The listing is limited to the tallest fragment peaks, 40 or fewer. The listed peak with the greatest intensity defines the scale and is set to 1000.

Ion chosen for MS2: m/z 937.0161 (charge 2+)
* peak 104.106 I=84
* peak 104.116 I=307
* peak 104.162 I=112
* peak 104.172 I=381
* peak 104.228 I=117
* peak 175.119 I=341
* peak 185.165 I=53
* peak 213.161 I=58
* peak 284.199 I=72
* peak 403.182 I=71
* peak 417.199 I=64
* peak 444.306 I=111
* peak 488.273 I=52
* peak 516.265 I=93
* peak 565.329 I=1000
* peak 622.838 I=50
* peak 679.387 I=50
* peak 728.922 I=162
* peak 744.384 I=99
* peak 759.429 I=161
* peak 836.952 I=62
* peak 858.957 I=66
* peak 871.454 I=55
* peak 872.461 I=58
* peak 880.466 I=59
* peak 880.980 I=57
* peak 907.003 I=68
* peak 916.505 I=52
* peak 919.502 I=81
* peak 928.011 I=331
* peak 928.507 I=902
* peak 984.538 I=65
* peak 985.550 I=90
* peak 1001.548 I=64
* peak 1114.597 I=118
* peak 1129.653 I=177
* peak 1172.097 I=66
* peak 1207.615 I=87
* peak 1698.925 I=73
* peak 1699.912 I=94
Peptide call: ISSEVLDKLEWEIRR
P(correct): 99%
Also possible: -
PTMs: none
Calculated monoisotopic mass: 1872.0105 Da
Mass error: +3.8 ppm
Matched intensity: 73%
Backbone bonds with an ion: 11 of 14
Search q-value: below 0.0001
From protein: Flagella accessory protein E (flaE, Q6LWN8)
Protein positions: 110-124
Precursor neutral mass: 1872.018 Da
Ion assignments: 175.119 (y1), 185.165 (internal-VL-CO), 213.161 (internal-VL), 403.182 (internal-SSEV), 417.199 (b4), 444.306 (y3), 488.273 (a5), 516.265 (b5), 565.329 (y8^2), 622.838 (y9^2), 679.387 (y10^2), 728.922 (y11^2), 744.384 (b7), 759.429 (y5), 836.952 (y13^2), 871.454 (y6-NH3), 872.461 (b8), 880.466 (y14^2), 928.011 (precursor-H2O^2), 928.507 (precursor-NH3^2), 984.538 (y7-NH3), 985.550 (b9), 1001.548 (y7), 1114.597 (b10), 1129.653 (y8), 1698.925 (b14)

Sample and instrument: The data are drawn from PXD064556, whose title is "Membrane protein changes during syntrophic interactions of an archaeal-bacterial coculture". The study's record names Nitratidesulfovibrio vulgaris str. Hildenborough and Methanococcus maripaludis S2. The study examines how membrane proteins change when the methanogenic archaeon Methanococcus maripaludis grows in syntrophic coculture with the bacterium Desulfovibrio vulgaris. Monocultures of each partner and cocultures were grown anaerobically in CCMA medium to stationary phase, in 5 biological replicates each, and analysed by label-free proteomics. The sample: treatment: monoculture; material: whole cells; medium: CCMA medium, anaerobic, 37 °C; time: stationary phase. Protease: trypsin. Acquisition details: instrument Orbitrap Exploris 480, fragmentation HCD.